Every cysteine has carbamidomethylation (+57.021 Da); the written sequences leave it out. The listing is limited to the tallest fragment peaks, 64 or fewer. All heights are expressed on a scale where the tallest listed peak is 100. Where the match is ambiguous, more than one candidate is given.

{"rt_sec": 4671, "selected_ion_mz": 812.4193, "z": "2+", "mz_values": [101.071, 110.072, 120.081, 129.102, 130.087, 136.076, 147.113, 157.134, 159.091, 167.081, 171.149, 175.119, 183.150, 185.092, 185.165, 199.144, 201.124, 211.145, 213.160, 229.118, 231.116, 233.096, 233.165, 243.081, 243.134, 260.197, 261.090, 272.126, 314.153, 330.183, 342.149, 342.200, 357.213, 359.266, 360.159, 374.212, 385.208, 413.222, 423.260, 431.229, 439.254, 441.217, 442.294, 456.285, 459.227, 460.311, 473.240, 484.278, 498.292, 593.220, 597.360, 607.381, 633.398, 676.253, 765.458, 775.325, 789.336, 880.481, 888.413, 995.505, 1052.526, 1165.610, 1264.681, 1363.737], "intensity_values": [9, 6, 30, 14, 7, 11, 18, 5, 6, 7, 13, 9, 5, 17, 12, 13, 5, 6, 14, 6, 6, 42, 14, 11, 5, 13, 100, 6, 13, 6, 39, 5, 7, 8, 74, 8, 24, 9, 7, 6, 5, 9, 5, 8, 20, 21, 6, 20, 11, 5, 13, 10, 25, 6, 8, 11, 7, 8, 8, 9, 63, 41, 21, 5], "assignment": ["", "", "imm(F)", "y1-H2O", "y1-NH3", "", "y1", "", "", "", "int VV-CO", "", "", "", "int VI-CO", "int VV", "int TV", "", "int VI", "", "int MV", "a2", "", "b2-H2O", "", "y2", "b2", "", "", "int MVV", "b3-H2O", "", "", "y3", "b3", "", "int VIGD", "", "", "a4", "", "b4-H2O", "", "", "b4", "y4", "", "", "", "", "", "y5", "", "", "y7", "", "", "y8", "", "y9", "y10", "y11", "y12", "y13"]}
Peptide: EMVVIGDDSAFTVLK - 0.99
Elemental formula: C72H118N16O24S
Calculated mass: 1622.8226 Da
Precursor error: +0.9 ppm
Matched intensity: 70%
Cleavages seen: 12 of 14
Source protein: Triokinase/FMN cyclase (TKFC, Q3LXA3)
Precursor neutral mass: 1622.824 Da

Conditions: Species sampled: Homo sapiens. Experimental condition: material: liver tissue; method: LC-MS/MS, Q Exactive HF. The data were collected using HCD fragmentation.